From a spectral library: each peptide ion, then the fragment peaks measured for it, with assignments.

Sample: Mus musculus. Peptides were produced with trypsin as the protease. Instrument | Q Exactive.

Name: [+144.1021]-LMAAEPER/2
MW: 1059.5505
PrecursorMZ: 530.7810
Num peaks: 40
110.071 17
136.076 11
145.108 74 whole tag
145.114 6
158.092 10 y1-NH3
163.118 9
175.119 73 y1
184.040 6
199.108 6 internal EP-CO
227.103 13 internal EP
228.182 5
230.198 16 a1
244.129 5
244.177 7
246.156 6
249.098 6
258.193 25 b1
276.166 6
291.215 42
331.188 6
348.236 11
384.187 46 y3-NH3
389.233 10 b2
401.214 52 y3
404.299 10
429.258 5
459.268 7
460.272 22 b3
477.277 6
512.295 5
601.294 17 y5
637.310 10
660.352 13 b5
672.331 28 y6
752.406 8
768.350 9
802.390 11
803.372 69 y7
915.489 22
916.456 100
Posterior probability: 99%

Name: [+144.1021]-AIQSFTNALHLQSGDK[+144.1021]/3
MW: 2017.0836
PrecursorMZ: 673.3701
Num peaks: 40
110.071 33 immonium H
120.081 11 immonium F
136.076 18
145.108 32 whole tag
175.119 22
216.146 12 b1
223.155 8 internal LH-CO
246.157 11
251.150 11 internal LH
263.139 8
274.151 8
291.215 100 y1
303.177 13
374.157 13
374.215 9
375.160 17
387.236 9
388.267 13
406.242 21 y2
457.288 11 b3
489.263 8
519.327 20
534.304 10
544.322 8 b4
550.295 23 y4
601.344 10
661.327 16 y5-NH3
678.355 12 y5
714.428 8
791.440 23 y6
811.435 9
906.483 9 b7
928.499 11 y7
958.500 8
977.518 20 b8
1072.520 12
1087.545 9
1200.627 11
1201.554 19
1202.582 12
Posterior probability: 99%